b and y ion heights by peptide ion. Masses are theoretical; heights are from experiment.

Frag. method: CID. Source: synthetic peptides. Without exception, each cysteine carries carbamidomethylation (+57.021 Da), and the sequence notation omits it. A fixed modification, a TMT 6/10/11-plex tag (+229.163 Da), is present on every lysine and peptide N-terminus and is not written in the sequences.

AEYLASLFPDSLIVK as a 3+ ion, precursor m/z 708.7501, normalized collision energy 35
475.34 <1.00> = y2
588.43 <0.70> = y3
376.28 <0.54> = y1
1124.62 <0.54> = b8
1000.62 <0.37> = y7
500.82 <0.30> = y7^2
977.55 <0.27> = b7
777.43 <0.12> = b5
394.78 <0.10> = y5^2
574.35 <0.10> = y8^2
674.41 <0.10> = y10^2
864.47 <0.09> = b6
593.31 <0.07> = b3
701.51 <0.06> = y4
630.89 <0.04> = y9^2
788.54 <0.03> = y5
848.00 <0.03> = y13^2
903.57 <0.03> = y6
1147.69 <0.03> = y8

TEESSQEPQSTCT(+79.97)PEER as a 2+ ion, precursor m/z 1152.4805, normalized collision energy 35
530.26 <1.00> = y4
1020.47 <0.90> = b7
1284.49 <0.40> = y10
891.43 <0.21> = b6
1059.38 <0.19> = y8
1245.58 <0.16> = b9
589.30 <0.14> = b3
763.37 <0.08> = b5
1187.44 <0.08> = y9
676.34 <0.07> = b4
1593.69 <0.07> = b12
1332.61 <0.06> = b10
1433.66 <0.06> = b11
460.26 <0.05> = b2
1628.63 <0.05> = y13
972.35 <0.04> = y7
1715.66 <0.04> = y14
433.20 <0.02> = y3
871.30 <0.02> = y6
1117.52 <0.02> = b8
1413.54 <0.02> = y11
1774.70 <0.02> = b13
331.22 <0.01> = b1
711.27 <0.01> = y5

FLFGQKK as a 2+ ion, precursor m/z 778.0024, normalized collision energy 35
733.53 <1.00> = y2
376.28 <0.97> = y1
1065.68 <0.79> = y5
1178.77 <0.66> = y6
1179.73 <0.66> = b6
918.61 <0.63> = y4
377.24 <0.58> = b1
490.32 <0.58> = b2
637.39 <0.47> = b3
589.89 <0.37> = y6^2
590.37 <0.37> = b6^2
533.34 <0.34> = y5^2
694.41 <0.18> = b4
459.81 <0.16> = y4^2
822.47 <0.13> = b5
861.59 <0.13> = y3

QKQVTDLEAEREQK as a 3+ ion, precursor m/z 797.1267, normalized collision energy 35
616.35 <1.00> = y8^2
1118.60 <0.75> = y7
700.91 <0.51> = b8^2
1158.69 <0.42> = b6
376.28 <0.29> = y1
579.85 <0.25> = b6^2
773.92 <0.22> = y11^2
495.28 <0.20> = y6^2
633.38 <0.20> = y3
724.38 <0.18> = y10^2
1016.58 <0.18> = y13^2
736.43 <0.17> = b9^2
715.49 <0.15> = b2
943.52 <0.14> = b12^2
395.24 <0.12> = y4^2
1007.55 <0.11> = b13^2
636.39 <0.09> = b7^2
673.86 <0.09> = y9^2
879.00 <0.09> = b11^2
1231.68 <0.09> = y8
358.23 <0.06> = b1
504.33 <0.06> = y2
522.33 <0.06> = b5^2
789.48 <0.06> = y4
800.95 <0.06> = b10^2
843.55 <0.06> = b3
942.61 <0.06> = b4
1400.81 <0.06> = b8
471.81 <0.05> = b4^2
918.52 <0.05> = y5
1043.66 <0.05> = b5
1447.76 <0.05> = y10
422.28 <0.03> = b3^2
459.76 <0.03> = y5^2
559.80 <0.03> = y7^2
989.56 <0.03> = y6
1600.89 <0.03> = b10
317.19 <0.02> = y3^2
837.95 <0.02> = y12^2
1346.71 <0.02> = y9

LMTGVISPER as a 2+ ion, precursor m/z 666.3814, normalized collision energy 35
989.51 <1.00> = y9
931.55 <0.79> = b7
844.52 <0.69> = b6
731.43 <0.62> = b5
858.47 <0.57> = y8
1157.64 <0.56> = b9
343.25 <0.43> = b1
757.42 <0.38> = y7
474.29 <0.31> = b2
575.34 <0.23> = b3
632.36 <0.21> = b4
488.25 <0.19> = y4
601.33 <0.17> = y5
401.21 <0.11> = y3
700.40 <0.06> = y6
301.17 <0.01> = y5^2

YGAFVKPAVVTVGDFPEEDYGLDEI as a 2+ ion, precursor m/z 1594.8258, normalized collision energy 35
1124.69 <1.00> = b6
1863.08 <0.55> = b14
1490.91 <0.50> = b10
1464.76 <0.41> = b23^2
1240.66 <0.37> = b19^2
1391.85 <0.34> = b9
1326.57 <0.32> = y11
1691.03 <0.32> = b12
932.04 <0.29> = b14^2
1179.51 <0.28> = y10
1005.58 <0.17> = b15^2
1292.78 <0.17> = b8
767.43 <0.16> = b5
1529.28 <0.16> = b24^2
668.36 <0.15> = b4
1498.62 <0.14> = y13
1322.19 <0.13> = b20^2
1407.24 <0.13> = b22^2
1350.70 <0.12> = b21^2
1118.62 <0.09> = b17^2
1183.15 <0.07> = b18^2
521.29 <0.06> = b3
1748.05 <0.06> = b13
846.02 <0.05> = b12^2
1698.74 <0.05> = y15
874.53 <0.04> = b13^2
953.41 <0.04> = y8
709.34 <0.03> = y6
824.37 <0.03> = y7
1054.10 <0.03> = b16^2
1398.71 <0.02> = y24^2
1441.60 <0.02> = y12
1797.81 <0.01> = y16

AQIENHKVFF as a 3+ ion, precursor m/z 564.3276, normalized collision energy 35
461.75 <1.00> = b6^2
769.48 <0.87> = y4
671.39 <0.73> = b4
510.80 <0.67> = y6^2
640.38 <0.60> = b7^2
542.35 <0.53> = b3
785.44 <0.53> = b5
412.22 <0.27> = y3
429.27 <0.27> = b2
689.91 <0.27> = b8^2
453.77 <0.20> = y5^2
313.15 <0.13> = y2
763.45 <0.13> = b9^2
631.86 <0.07> = y8^2

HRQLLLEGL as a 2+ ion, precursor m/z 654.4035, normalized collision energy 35
560.35 <1.00> = b7^2
495.82 <0.37> = b6^2
439.28 <0.28> = b5^2
588.86 <0.20> = b8^2
382.74 <0.10> = b4^2
431.25 <0.09> = y4
877.56 <0.08> = b5
318.17 <0.06> = y3
990.64 <0.05> = b6
523.33 <0.04> = b2
764.47 <0.04> = b4
941.58 <0.04> = y8
367.23 <0.03> = b1
1119.68 <0.01> = b7

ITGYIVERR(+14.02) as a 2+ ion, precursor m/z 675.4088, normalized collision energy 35
1161.68 <1.00> = b8
1005.58 <0.79> = b7
345.24 <0.32> = y2
581.35 <0.22> = b8^2
1007.56 <0.20> = y8
876.54 <0.17> = b6
777.47 <0.16> = b5
343.25 <0.14> = b1
664.39 <0.08> = b4
573.35 <0.07> = y4
444.30 <0.06> = b2
189.13 <0.05> = y1
906.52 <0.05> = y7
501.32 <0.04> = b3
849.49 <0.03> = y6
474.28 <0.02> = y3
504.29 <0.02> = y8^2
686.43 <0.02> = y5